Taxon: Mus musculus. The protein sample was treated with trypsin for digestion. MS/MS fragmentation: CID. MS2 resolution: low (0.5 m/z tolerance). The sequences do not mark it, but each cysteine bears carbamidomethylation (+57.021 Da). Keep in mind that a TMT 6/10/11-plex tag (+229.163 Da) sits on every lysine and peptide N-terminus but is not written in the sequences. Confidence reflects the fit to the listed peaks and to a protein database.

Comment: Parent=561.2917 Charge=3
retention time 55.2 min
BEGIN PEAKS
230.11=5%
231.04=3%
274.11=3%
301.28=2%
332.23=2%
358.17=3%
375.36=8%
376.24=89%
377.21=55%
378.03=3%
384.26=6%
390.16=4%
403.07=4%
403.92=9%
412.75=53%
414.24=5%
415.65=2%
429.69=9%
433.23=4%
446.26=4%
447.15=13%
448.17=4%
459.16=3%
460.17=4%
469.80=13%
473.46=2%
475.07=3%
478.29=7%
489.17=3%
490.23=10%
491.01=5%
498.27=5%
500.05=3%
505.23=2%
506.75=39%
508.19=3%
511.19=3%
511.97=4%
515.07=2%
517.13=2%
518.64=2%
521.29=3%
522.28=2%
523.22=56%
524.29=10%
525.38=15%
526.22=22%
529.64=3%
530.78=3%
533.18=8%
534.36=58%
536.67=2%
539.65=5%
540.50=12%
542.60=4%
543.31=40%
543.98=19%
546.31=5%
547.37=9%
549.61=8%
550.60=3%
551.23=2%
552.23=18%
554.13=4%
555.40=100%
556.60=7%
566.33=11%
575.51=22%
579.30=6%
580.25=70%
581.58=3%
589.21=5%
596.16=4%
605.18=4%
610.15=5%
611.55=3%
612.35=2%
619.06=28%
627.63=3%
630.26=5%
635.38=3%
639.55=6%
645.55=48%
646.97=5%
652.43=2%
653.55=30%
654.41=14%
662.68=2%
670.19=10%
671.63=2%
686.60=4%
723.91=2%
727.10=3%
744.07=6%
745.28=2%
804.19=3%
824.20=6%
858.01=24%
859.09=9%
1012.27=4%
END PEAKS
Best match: CPPCNPGFFK
ID confidence: 0.99
Mods: only the fixed ones
Elemental formula: C71[13C]8H118N16[15N]2O18S2
Monoisotopic mass: 1680.8522 Da
Error: +0.6 ppm
Intensity explained: 44%
Cleavages seen: 6 of 9
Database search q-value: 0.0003
Observed mass: 1680.853 Da
Stretches of unproven order: P2-C4, P6-G7
Fragment assignments: 376.24 -> y1, 390.16 -> b1, 412.75 -> y5++, 429.69 -> b5++, 459.16 -> a2, 469.80 -> y6++, 506.75 -> b7++, 523.22 -> y2, 524.29 -> y2 isotope, 555.40 -> precursor-H2O+++, 580.25 -> b8++, 653.55 -> b9++, 670.19 -> y3, 858.01 -> b5, 859.09 -> b5 isotope, 1012.27 -> b7